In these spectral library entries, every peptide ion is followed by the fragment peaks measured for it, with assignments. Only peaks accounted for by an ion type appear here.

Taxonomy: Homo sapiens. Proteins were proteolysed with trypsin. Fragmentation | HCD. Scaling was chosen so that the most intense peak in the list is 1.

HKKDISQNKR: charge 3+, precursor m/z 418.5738
988.553, Intensität 0.032 (y8)
860.459, Intensität 0.262 (y7)
745.431, Intensität 0.270 (y6)
632.349, Intensität 0.943 (y5)
622.368, Intensität 0.129 (b5)
614.342, Intensität 0.097 (y5-18)
558.828, Intensität 1.000 (y9^2)
550.315, Intensität 0.196 (y9-17^2)
549.821, Intensität 0.067 (y9-18^2)
545.317, Intensität 0.651 (y4)
540.303, Intensität 0.126 (b9^2)
531.789, Intensität 0.041 (b9-17^2)
528.290, Intensität 0.171 (y4-17)
527.303, Intensität 0.033 (y4-18)
509.284, Intensität 0.489 (b4)
494.782, Intensität 0.744 (y8^2)
491.274, Intensität 0.206 (b4-18)
486.272, Intensität 0.080 (y8-17^2)
485.308, Intensität 0.040 (int. KKDI)
430.733, Intensität 0.128 (y7^2)
412.901, Intensität 0.933 (p-17^3)
412.571, Intensität 0.404 (p-18^3)
410.723, Intensität 0.034 (b7-17^2)
400.229, Intensität 0.149 (y3-17)
394.257, Intensität 0.036 (b3)
373.220, Intensität 0.894 (y6^2)
372.889, Intensität 0.047 (y9^3)
372.226, Intensität 0.041 (int. KKD)
355.204, Intensität 0.255 (b6^2)
346.200, Intensität 0.100 (b6-18^2)
316.678, Intensität 0.466 (y5^2)
311.688, Intensität 0.384 (b5^2)
303.212, Intensität 0.148 (y2)
273.163, Intensität 0.044 (y4^2)
266.161, Intensität 0.319 (b2)
264.648, Intensität 0.101 (y4-17^2)
257.198, Intensität 0.040 (int. KK)
255.146, Intensität 0.241 (b4^2)
248.150, Intensität 0.156 (b2-18)
246.140, Intensität 0.081 (b4-18^2)
201.124, Intensität 0.113 (int. IS)
175.119, Intensität 0.454 (y1)
Estimated probability: 99%

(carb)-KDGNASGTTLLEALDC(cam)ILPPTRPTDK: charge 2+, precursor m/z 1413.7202
2298.199, Intensität 0.027 (y21)
2211.138, Intensität 0.029 (b21)
2053.122, Intensität 0.039 (y18)
1952.067, Intensität 0.049 (y17)
1915.920, Intensität 0.037 (b18)
1898.935, Intensität 0.038 (b18-17)
1838.979, Intensität 0.087 (y16)
1725.875, Intensität 0.111 (y15)
1596.839, Intensität 0.118 (y14)
1529.734, Intensität 0.030 (b15)
1526.806, Intensität 0.068 (y13 iso1)
1525.794, Intensität 0.066 (y13)
1512.709, Intensität 0.026 (b15-17)
1405.205, Intensität 0.256 (p-17^2)
1404.720, Intensität 0.031 (p-18^2)
1396.690, Intensität 0.056 (b14-18)
1328.673, Intensität 0.048 (y25^2 iso1)
1328.167, Intensität 0.026 (y25^2)
1319.660, Intensität 0.080 (y25-17^2)
1319.169, Intensität 0.045 (y25-18^2)
1297.690, Intensität 0.233 (y11)
1270.665, Intensität 0.129 (y24^2)
1024.579, Intensität 0.117 (y9)
971.451, Intensität 0.027 (b10-17)
911.493, Intensität 1.000 (y8)
893.477, Intensität 0.057 (y8-18)
814.441, Intensität 0.066 (y7)
765.388, Intensität 0.126 (b15^2)
616.339, Intensität 0.028 (y5)
529.234, Intensität 0.024 (b5)
512.209, Intensität 0.033 (b5-17)
460.240, Intensität 0.045 (y4)
Estimated probability: 99%